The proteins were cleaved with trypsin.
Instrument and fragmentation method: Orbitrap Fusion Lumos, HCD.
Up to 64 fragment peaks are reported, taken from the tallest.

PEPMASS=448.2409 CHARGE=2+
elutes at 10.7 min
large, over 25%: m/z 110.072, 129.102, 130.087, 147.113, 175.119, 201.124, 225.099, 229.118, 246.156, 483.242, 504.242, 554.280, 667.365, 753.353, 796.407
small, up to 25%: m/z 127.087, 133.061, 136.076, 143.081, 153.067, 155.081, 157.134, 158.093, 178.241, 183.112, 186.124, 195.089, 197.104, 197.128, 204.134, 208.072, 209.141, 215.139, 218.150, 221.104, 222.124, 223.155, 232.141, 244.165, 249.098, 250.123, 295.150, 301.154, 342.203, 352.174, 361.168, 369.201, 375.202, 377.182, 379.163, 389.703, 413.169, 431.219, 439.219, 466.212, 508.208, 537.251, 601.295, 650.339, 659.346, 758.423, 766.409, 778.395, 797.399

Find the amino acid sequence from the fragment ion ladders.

Since the precursor at m/z 448.2409 has charge 2+, its neutral mass is 894.467 Da.

Reading the y ions from the C-terminus, with water plus a proton (19.018) as the start:
y1 175.119: +156.101 = R
y3 369.201: +194.082 = a gap, perhaps G + H
y4 483.242: +114.041 = N
y5 554.280: +71.038 = A
y6 667.365: +113.085 = L/I
y7 796.407: +129.042 = E
From the final y ion to the full peptide (MH+): 99.07 = V

Stepping through the b ions from the N-terminus, beginning from a proton (1.007):
b2 229.118: +228.111 = a gap, perhaps D + L/I, or E + V, or M + P
b3 342.203: +113.085 = L/I

These steps get as far as VELAN(194.082 Da)R, leaving the gaps open. Any L could be I.

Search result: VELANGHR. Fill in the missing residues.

Gap 194.082 -> GH (194.080)
Peptide mass: 894.467 Da (calculated).

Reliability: 0.99
Ions assigned: {"imm(H)": 110.072, "y1-NH3+": 158.093, "y1+": 175.119, "int. GH": 195.089, "a2+": 201.124, "b2+": 229.118, "y2-NH3+": 295.150, "b3+": 342.203, "y3-NH3+": 352.174, "y3+": 369.201, "y7-H2O++": 389.703, "y4-NH3+": 466.212, "y4+": 483.242, "y5-NH3+": 537.251, "y5+": 554.280, "y6-NH3+": 650.339, "y6+": 667.365, "y7-H2O+": 778.395, "y7+": 796.407}